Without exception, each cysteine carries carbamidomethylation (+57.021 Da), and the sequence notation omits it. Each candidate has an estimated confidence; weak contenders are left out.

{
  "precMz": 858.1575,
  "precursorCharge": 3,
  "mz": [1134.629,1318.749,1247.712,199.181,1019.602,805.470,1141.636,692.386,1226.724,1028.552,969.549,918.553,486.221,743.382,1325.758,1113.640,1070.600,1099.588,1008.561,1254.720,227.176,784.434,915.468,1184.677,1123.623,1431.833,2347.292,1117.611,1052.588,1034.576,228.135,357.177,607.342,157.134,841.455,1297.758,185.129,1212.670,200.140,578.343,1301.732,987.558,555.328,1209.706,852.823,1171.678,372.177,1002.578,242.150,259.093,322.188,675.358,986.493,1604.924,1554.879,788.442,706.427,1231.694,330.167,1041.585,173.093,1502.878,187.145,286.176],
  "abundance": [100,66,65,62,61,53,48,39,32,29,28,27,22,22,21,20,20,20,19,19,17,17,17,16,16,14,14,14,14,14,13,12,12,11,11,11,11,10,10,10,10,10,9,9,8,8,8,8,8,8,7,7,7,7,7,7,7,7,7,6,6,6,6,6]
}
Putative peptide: IIGDRQTGKTAIAIDTIINQKRF
ID confidence: 99%
Elemental formula: C113H194N34O34
Calculated mass: 2571.4497 Da
Mass error: +0.4 ppm
Explained intensity: 74%
Organism: Caenorhabditis elegans
Measured neutral mass: 2571.451 Da
Ion assignments: 1134.63 is y9 | 1318.75 is y11 | 1247.71 is y10 | 199.18 is a2 | 1019.60 is y8 | 805.47 is y6 | 1141.64 is b11 | 692.39 is y5 | 1226.72 is a12 | 969.55 is b9 | 918.55 is y7 | 1325.76 is b13 | 1113.64 is a11 | 1070.60 is b10 | 1254.72 is b12 | 227.18 is b2 | 784.43 is b7 | 1123.62 is b11-H2O | 1431.83 is y12 | 1117.61 is y9-NH3 | 1052.59 is b10-H2O | 228.14 is int IN | 157.13 is int AI-CO | 841.46 is b8 | 1297.76 is a13 | 185.13 is int AI | 200.14 is int IN-CO | 578.34 is y4 | 1301.73 is y11-NH3 | 555.33 is b5 | 1002.58 is y8-NH3 | 322.19 is y2 | 675.36 is y5-NH3 | 788.44 is y6-NH3 | 330.17 is int IDT | 173.09 is int TA | 1502.88 is y13 | 286.18 is int TAI

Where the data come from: The sample originates from Caenorhabditis elegans. Conditions of this sample: strain: syp-4::ha(ie29); gfp::cosa-1(meIs8); genotype: HA-tagged SYP-4, GFP-tagged COSA-1; material: meiotic nuclei from germline; time: young adult (48 hours after L1); medium: peptone-enriched nematode growth medium with E. coli OP50; treatment: bait: anti-HA antibody (SYP-4::HA); extract: anti-HA immunoprecipitation, in-gel digestion. Digested with chymotrypsin.